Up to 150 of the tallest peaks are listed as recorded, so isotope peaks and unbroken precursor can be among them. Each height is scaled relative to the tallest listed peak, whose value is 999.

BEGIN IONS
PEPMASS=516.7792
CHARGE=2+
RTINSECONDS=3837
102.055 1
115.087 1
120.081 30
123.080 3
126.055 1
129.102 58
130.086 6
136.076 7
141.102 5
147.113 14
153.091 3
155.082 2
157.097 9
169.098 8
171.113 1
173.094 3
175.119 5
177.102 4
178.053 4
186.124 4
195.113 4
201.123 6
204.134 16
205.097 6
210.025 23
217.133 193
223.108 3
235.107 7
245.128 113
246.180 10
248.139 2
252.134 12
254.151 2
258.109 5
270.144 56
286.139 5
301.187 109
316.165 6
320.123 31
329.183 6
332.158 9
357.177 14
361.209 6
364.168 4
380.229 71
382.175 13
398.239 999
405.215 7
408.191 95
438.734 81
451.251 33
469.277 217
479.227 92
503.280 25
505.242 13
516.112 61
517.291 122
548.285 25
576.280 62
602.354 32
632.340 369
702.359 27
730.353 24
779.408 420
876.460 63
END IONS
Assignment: GVPFYAPPGK (confidence 0.99)
Modifications: none; Formula: C51H73N11O12; Theoretical neutral mass: 1031.5440 Da; Precursor error: -0.2 ppm; Share of listed intensity explained: 84%; Protein match: DUF1365-domain-containing protein (CHLRE_06g269300v5, A0A2K3DN87); Protein's organism: Chlamydomonas reinhardtii
Fragment matches: 147.11 -> y1, 204.13 -> y2, 301.19 -> y3, 398.24 -> y4, 469.28 -> y5, 632.34 -> y6, 779.41 -> y7, 876.46 -> y8, 438.73 -> y8^2+, 157.10 -> b2, 254.15 -> b3, 130.09 -> y1-17, 186.12 -> y2-18, 380.23 -> y4-18, 129.10 -> a2, 141.10 -> AP-28 internal, 155.08 -> PG internal, 169.10 -> AP internal, 195.11 -> PP internal, 217.13 -> PF-28 internal, 235.11 -> YA internal, 245.13 -> PF internal, 252.13 -> PPG internal, 332.16 -> YAP internal, 382.18 -> FYA internal, 408.19 -> PFY internal, 479.23 -> PFYA internal, 576.28 -> PFYAP internal, 120.08 -> imm(F), 136.08 -> imm(Y)

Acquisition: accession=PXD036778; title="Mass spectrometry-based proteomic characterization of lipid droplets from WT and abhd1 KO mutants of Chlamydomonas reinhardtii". The sample originates from Chlamydomonas reinhardtii. Conditions of this sample: material: isolated lipid droplets; treatment: nitrogen starvation; genotype: abhd1-2 knockout. The enzyme used for digestion was trypsin. Tandem mass spectra were obtained on Q Exactive HF.